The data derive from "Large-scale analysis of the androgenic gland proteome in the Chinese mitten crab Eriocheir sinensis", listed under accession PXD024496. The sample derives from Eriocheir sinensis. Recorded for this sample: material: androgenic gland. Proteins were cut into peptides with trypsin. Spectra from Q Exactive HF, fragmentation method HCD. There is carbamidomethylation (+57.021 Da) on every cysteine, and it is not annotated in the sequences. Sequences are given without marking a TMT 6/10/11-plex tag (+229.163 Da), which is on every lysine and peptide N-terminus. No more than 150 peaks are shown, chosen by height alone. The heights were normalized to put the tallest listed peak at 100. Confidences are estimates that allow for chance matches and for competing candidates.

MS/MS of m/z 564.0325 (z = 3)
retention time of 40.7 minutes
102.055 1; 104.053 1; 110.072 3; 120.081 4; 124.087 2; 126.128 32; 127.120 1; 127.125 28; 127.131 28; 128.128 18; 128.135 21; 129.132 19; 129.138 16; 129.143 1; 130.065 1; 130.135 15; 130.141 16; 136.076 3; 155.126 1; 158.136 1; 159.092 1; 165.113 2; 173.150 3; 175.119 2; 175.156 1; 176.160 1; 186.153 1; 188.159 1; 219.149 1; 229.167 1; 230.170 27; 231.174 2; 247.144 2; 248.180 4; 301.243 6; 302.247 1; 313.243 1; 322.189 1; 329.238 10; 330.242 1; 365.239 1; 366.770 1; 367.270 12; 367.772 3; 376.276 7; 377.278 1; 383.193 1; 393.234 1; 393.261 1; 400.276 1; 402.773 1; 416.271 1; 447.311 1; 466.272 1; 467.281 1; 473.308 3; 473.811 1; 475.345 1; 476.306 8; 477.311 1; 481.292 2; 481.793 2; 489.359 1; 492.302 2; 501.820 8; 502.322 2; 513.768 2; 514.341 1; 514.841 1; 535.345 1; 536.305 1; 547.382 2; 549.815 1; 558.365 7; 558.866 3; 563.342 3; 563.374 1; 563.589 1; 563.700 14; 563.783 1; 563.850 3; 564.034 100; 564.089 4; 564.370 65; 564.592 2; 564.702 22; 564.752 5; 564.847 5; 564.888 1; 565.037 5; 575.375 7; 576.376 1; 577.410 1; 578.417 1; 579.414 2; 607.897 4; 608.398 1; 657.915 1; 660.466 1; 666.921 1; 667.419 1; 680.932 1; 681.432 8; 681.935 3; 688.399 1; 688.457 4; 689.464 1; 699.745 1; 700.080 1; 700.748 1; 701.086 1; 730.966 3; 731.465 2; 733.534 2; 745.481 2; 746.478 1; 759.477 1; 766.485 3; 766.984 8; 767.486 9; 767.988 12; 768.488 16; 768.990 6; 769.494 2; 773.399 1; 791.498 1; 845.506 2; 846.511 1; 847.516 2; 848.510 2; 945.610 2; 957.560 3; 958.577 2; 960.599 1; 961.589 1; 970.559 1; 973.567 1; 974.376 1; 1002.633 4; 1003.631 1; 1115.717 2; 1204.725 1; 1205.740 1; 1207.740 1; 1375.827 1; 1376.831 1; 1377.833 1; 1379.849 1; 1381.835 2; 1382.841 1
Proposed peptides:
#1 VFVIGPDKK: 0.99
Protein match: 1-Cys peroxiredoxin (PRX6, C5H3W2) | Neutral mass: 1689.076 Da
Labelled peaks:
ion	m/z
imm F	120.08
reporter ion	126.13
reporter ion	127.12
reporter ion	127.13
reporter ion	127.13
reporter ion	128.13
reporter ion	128.14
reporter ion	129.13
reporter ion	129.14
reporter ion	129.14
reporter ion	130.14
reporter ion	130.14
FV-CO internal	219.15
intact tag	230.17
intact tag M+1	231.17
FV internal	247.14
a1+	301.24
a1+ M+1	302.25
b1+	329.24
b1+ M+1	330.24
y2++	367.27
y2++ M+1	367.77
y1+	376.28
y1+ M+1	377.28
IGPD internal	383.19
y3-NH3++	416.27
y4++	473.31
y4++ M+1	473.81
b2+	476.31
b2+ M+1	477.31
y5++	501.82
y5++ M+1	502.32
a3+	547.38
y6++	558.37
y6++ M+1	558.87
p+++	564.03
p+++ M+1	564.37
p+++ M+2	564.70
b3+	575.38
b3+ M+1	576.38
y7++	607.90
y7++ M+1	608.40
b8++	657.92
a4+	660.47
y8++	681.43
y8++ M+1	681.94
b4+	688.46
b4+ M+1	689.46
y2+	733.53
b5+	745.48
b5+ M+1	746.48
y4+	945.61
b7+	957.56
y5+	1002.63
y5+ M+1	1003.63
y6+	1115.72